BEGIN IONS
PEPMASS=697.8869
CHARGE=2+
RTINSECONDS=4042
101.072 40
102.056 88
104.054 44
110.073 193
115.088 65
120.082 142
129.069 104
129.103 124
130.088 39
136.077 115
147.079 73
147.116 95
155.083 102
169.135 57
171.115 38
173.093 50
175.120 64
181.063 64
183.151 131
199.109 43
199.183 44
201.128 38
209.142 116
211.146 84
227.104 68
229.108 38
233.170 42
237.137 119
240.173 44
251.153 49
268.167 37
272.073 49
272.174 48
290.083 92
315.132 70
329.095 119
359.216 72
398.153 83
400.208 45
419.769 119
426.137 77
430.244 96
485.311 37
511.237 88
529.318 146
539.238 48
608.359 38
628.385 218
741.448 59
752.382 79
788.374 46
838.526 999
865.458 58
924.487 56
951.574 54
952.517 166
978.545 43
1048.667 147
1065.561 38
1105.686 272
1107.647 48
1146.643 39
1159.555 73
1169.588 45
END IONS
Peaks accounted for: y_1+ 175.120, y_2+ 272.174, y_4+ 430.244, y_5+ 529.318, y_6+ 628.385, y_8+ 838.526, y_8++ 419.769, y_10+ 1048.667, y_11+ 1105.686, b_2+ 290.083, b_2-H2O+ 272.073, b_3-H2O+ 329.095, b_5-H2O+ 539.238, a_1+ 102.056, GP internal 155.083, VA internal 171.115, PL-CO internal 183.151, PL internal 211.146, GPL internal 268.167
Rank 1: EC(+57.02)GPLPIVVASPR (99%)
Mods: carbamidomethylation on C2
Chemical formula: C61H103N17O18S
Calculated mass: 1393.7388 Da
Error: +14.7 ppm
Matched intensity: 48%
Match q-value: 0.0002
Protein's organism: Homo sapiens
Residues the ladder does not order: E1-C2, P4-L5, P6-I7, A10-S11

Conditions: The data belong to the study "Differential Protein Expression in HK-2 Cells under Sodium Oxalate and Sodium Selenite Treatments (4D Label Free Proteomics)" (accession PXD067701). Sampled organism(s): Homo sapiens. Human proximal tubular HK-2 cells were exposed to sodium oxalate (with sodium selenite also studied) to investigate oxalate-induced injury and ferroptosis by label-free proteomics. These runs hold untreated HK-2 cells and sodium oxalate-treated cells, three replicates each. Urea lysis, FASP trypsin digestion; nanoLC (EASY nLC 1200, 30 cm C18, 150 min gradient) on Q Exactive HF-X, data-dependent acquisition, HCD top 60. Conditions of this sample: strain: HK-2; material: cells. The protein sample was treated with trypsin for digestion. Fragmentation was carried out by HCD.